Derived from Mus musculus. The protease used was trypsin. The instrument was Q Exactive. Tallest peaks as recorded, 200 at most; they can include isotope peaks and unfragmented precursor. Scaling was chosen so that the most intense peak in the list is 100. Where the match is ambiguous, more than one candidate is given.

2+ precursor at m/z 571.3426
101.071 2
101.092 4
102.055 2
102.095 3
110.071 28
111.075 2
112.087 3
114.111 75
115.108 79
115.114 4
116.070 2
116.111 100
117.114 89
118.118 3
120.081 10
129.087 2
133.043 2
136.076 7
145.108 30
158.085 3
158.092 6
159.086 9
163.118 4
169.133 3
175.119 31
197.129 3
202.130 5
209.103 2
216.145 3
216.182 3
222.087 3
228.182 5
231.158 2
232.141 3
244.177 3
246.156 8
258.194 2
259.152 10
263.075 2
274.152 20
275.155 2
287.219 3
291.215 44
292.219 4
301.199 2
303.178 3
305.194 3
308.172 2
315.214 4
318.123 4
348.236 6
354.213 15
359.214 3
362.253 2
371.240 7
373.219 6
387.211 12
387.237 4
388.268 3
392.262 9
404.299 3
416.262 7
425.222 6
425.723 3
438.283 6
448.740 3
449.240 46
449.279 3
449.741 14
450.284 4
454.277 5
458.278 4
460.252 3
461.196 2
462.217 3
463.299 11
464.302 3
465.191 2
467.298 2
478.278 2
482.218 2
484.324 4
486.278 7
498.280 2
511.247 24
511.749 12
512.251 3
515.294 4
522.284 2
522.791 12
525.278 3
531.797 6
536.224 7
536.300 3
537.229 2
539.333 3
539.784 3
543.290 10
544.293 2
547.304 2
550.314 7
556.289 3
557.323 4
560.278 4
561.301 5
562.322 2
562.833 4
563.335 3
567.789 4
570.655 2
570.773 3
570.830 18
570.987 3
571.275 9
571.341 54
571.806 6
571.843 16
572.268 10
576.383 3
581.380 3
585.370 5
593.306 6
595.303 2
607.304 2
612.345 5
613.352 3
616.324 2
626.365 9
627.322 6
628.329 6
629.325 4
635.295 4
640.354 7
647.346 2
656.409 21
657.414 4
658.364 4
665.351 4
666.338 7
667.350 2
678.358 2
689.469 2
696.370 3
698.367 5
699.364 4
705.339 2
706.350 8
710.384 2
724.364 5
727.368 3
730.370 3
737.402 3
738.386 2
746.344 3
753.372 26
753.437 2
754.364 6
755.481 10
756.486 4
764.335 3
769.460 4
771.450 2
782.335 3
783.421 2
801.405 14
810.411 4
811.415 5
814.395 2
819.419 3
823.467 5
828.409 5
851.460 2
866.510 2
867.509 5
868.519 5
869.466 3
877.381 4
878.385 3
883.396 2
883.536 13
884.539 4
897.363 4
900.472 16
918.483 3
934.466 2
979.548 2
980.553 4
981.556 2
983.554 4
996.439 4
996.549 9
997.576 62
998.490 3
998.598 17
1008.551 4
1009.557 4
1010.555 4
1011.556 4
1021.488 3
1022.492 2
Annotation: {"175.12": "y1", "371.24": "y3", "484.32": "y4", "585.37": "y5", "656.41": "y6", "755.48": "y7", "883.54": "y8", "259.15": "b1", "387.21": "b2", "486.28": "b3", "658.36": "b5", "771.45": "b6", "158.09": "y1-NH3", "354.21": "y3-NH3", "467.30": "y4-NH3", "866.51": "y8-NH3", "640.35": "b5-H2O", "753.44": "b6-H2O", "231.16": "a1", "359.21": "a2", "562.83": "precursor-NH3^2+", "571.34": "precursor^2+", "101.07": "imm. Q", "112.09": "imm. R-NH3", "145.11": "cleaved tag", "114.11": "tag reporter", "115.11": "tag reporter", "115.11": "tag reporter", "116.11": "tag reporter", "117.11": "tag reporter", "118.12": "tag reporter 13C", "563.34": "precursor-NH3^2+ 13C", "571.84": "precursor^2+ 13C", "657.41": "y6 13C", "756.49": "y7 13C", "884.54": "y8 13C"}
Putative IDs:
1. (itraq4)-NQVATLPVR, 0.99
Mods: an iTRAQ 4-plex tag on the N-terminus | Elemental formula: C47[13C]3H88N15[15N]O14 | Theoretical neutral mass: 1140.6737 Da | Precursor error: -2.7 ppm | Explained intensity: 41% | Protein: Heat shock protein beta-9 (Hspb9, Q9DAM3) | Protein's organism: Mus musculus | Precursor neutral mass: 1140.671 Da | Residues whose order the peaks leave open: P7-V8